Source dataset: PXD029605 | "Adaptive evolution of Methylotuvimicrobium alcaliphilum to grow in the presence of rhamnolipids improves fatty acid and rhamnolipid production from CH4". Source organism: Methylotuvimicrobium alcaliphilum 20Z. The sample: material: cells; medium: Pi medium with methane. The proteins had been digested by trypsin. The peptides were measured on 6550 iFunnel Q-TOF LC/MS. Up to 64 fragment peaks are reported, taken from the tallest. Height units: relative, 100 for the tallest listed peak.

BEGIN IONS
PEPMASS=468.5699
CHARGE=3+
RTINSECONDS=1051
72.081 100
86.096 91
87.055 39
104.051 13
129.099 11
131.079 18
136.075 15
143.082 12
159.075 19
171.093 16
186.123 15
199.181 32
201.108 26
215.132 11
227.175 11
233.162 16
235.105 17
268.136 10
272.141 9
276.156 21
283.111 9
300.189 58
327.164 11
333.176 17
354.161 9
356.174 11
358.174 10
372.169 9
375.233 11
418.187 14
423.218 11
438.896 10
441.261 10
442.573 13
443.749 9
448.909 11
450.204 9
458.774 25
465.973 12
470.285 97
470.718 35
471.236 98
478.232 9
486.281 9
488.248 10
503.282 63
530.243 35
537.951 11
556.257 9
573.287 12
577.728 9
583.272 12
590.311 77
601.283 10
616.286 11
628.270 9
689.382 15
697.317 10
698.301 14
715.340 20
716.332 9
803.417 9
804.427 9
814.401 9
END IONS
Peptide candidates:
#1 SAEELANVSGIGEK | confident, 99%
Elemental formula: C58H98N16O24 | Precursor mass error: -4.4 ppm | Matched intensity: 44% | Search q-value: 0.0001 | From protein: Competence protein ComEA helix-hairpin-helix repeat protein (MEALZ_0383, G4SXM8) | Protein positions: 57-70 | Taxon: Methylotuvimicrobium alcaliphilum | Order taken from the database: S1-A2, E3-L5, G10-I11, E13-K14
Fragment matches:
72.081  imm V
86.096  imm L/I
87.055  imm N
131.079  a2
159.075  b2
276.156  y2
333.176  y3
358.174  int. NVSG
503.282  y5
530.243  b5
573.287  y6-NH3
583.272  b6-H2O
590.311  y6
601.283  b6
689.382  y7
697.317  b7-H2O
698.301  b7-NH3
715.340  b7
803.417  y8
804.427  y8 isotope
814.401  b8